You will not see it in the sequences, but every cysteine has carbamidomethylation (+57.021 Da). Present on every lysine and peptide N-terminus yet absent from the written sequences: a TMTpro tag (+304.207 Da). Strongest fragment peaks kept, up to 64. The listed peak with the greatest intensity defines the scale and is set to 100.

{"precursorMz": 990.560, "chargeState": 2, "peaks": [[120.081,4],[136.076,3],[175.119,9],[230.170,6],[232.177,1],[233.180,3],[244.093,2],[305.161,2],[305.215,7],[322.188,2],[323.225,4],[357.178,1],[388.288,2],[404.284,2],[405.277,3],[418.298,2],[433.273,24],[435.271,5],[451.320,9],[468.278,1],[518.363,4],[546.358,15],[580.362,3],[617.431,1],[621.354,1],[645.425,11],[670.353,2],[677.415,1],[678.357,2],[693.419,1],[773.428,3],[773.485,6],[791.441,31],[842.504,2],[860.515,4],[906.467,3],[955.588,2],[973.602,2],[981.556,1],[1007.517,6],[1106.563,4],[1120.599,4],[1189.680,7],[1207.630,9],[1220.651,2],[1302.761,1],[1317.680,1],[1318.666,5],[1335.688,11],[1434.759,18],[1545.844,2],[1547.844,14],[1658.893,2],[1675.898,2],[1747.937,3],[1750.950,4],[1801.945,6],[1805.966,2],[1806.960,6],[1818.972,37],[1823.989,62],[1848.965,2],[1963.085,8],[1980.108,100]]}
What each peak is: 120.08 = imm. F, 175.12 = y1, 244.09 = int. NE, 305.16 = y2-NH3, 305.22 = tag ion, 322.19 = y2, 357.18 = int. LNE, 405.28 = a1, 433.27 = b1, 435.27 = y3, 518.36 = a2, 546.36 = b2, 617.43 = a3, 645.43 = b3, 678.36 = y5, 773.43 = y6-H2O, 773.49 = b4, 791.44 = y6, 842.50 = b5-H2O, 860.52 = b5, 906.47 = y7, 955.59 = b6-H2O, 973.60 = b6, 981.56 = prec-H2O²⁺, 1007.52 = y8, 1120.60 = y9, 1189.68 = b8, 1207.63 = y10, 1302.76 = b9, 1317.68 = y11-H2O, 1318.67 = y11-NH3, 1335.69 = y11, 1434.76 = y12, 1545.84 = b11, 1547.84 = y13, 1980.11 = prec
What it could be:
* QIVQSITDLNEIFR: 99%
PTMs: only the fixed ones
Matched intensity: 64%
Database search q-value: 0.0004
Protein match: Syntaxin-16 (STX16, A0A9F2WDH2)
Residues: 243-256
Organism: Python bivittatus
Residues the ladder does not order: N10-E11

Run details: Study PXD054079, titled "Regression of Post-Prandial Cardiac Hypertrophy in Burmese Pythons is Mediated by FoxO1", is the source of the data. Species: Python bivittatus. Conditions of this sample: material: heart ventricle tissue; mixed: pooled feeding timepoints (TMT multiplex). The enzyme used for digestion was trypsin. Instrument used: Q Exactive HF-X. These are deconvoluted peaks, so an ion of higher charge, the precursor included, can appear at its 1+ m/z.